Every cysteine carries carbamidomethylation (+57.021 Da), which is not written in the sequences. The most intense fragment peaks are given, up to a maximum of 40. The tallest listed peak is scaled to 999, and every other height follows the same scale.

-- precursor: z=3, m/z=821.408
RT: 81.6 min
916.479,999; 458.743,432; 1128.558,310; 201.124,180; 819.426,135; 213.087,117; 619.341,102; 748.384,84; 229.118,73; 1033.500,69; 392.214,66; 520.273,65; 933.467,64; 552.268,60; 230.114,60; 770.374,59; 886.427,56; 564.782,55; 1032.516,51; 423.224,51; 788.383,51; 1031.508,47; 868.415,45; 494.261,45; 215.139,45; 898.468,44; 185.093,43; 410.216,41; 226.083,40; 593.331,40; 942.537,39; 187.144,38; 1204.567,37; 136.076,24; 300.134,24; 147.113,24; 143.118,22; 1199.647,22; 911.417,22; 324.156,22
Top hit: GLTEQQTQFTSLPDPPEVEFAK, 90%
Mods: none
Calculated mass: 2461.2013 Da
Intensity explained: 82%
Backbone bonds with an ion: 9 of 21
Neutral mass: 2461.202 Da
Fragment annotation:
a2+ 143.118
y1+ 147.113
PD-CO internal 185.093
LT-CO internal 187.144
y2-NH3+ 201.124
PD internal 213.087
LT internal 215.139
EV internal 229.118
QT internal 230.114
PPE internal 324.156
y7++ 410.216
LPDP internal 423.224
y8++ 458.743
y4+ 494.261
PPEVE internal 552.268
y10++ 564.782
y5+ 593.331
y7+ 819.426
b8-H2O+ 868.415
b8+ 886.427
y8-H2O+ 898.468
y8+ 916.479
y9+ 1031.508
y9+ isotope 1032.516
b9+ 1033.500
y10+ 1128.558

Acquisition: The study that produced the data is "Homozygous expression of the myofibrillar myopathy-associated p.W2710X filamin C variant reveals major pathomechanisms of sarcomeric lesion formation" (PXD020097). The sample was prepared from Mus musculus. Sample conditions: material: soleus muscle fiber sarcoplasm, laser-microdissected; extract: tryptic digest. The protease used was trypsin. Instrument = Q Exactive.